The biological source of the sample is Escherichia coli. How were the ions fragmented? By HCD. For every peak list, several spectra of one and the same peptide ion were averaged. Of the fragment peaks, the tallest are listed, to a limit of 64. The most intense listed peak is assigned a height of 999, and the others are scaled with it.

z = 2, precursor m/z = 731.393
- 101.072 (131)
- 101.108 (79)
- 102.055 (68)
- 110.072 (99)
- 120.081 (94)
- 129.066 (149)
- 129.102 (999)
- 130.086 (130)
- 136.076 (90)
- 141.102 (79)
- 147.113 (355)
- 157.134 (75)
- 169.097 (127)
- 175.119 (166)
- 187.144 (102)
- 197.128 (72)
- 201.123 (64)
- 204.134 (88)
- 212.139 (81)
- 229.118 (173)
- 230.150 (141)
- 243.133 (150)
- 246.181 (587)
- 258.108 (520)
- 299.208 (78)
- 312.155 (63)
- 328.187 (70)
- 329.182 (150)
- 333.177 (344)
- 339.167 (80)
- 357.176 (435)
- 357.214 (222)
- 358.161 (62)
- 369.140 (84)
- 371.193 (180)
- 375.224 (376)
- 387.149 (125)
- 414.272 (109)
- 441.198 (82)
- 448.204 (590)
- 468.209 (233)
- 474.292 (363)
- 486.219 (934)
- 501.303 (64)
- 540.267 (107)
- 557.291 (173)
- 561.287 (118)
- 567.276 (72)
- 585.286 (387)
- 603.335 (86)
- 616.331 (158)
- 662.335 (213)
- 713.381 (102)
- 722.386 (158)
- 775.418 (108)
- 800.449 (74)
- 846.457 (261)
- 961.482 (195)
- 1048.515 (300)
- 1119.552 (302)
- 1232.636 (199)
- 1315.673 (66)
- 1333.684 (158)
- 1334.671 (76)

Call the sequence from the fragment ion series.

The precursor, m/z 731.393 with charge state 2+, has neutral mass 1460.771 Da.

Take water plus a proton (19.018) as the start and read the y series from the C-terminus:
y1 147.113: +128.095 = K
y ion 333.177: +186.064 = a gap that may be W, or A + D, or E + G (this step gives no order)
y ion 448.204: +115.027 = tentatively D
y ion 561.287: +113.083 = L/I
y ion 662.335: +101.048 = T
y ion 775.418: +113.083 = L/I
y ion 846.457: +71.039 = A
y ion 961.482: +115.025 = tentatively D
y ion 1048.515: +87.033 = S
y ion 1119.552: +71.037 = A
y ion 1232.636: +113.084 = L/I
y ion 1333.684: +101.048 = T
Gap between the last y ion and the whole peptide (MH+): 128.09 = K

b fragments, read from the N-terminus, starting with one proton (1.007):
b2 230.150: +229.143 = a gap that may be K + T (this step gives no order)
b4 414.272: +184.122 = a gap that may be A + L/I (this step gives no order)
b5 501.303: +87.031 = S
b6 616.331: +115.028 = tentatively D
b8 800.449: +184.118 = a gap that may be A + L/I (this step gives no order)
b ion 1315.673: +515.224 = an unread stretch
From the last b ion to the whole peptide (MH+, less water): 128.10 = K

That gives KTLAS{115.028}ALTL{115.027}{186.064}K; these steps do not settle the rest. Read L as L or I.

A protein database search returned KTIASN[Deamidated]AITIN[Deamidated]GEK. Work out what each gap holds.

N[Deamidated] weighs 115.027, for the gap of 115.028.
N[Deamidated] weighs 115.027, for the gap of 115.027.
GE weighs 186.064, for the gap of 186.064.
Its calculated mass is 1460.772 Da, and the precursor gives 1460.771.

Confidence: secure, 99%
Fragment matches:
ion	m/z
y1	147.113
y3	333.177
y4	448.204
y5	561.287
y6	662.335
y7	775.418
y8	846.457
y9	961.482
y10	1048.515
y11	1119.552
y12	1232.636
y13	1333.684
b2	230.150
b4	414.272
b5	501.303
b6	616.331
b8	800.449
b13	1315.673
y1-H2O	129.102
y1-NH3	130.086
b2-H2O	212.139
a1	101.108
precursor-H2O++	722.386
imm E	102.055
y13 M+1	1334.671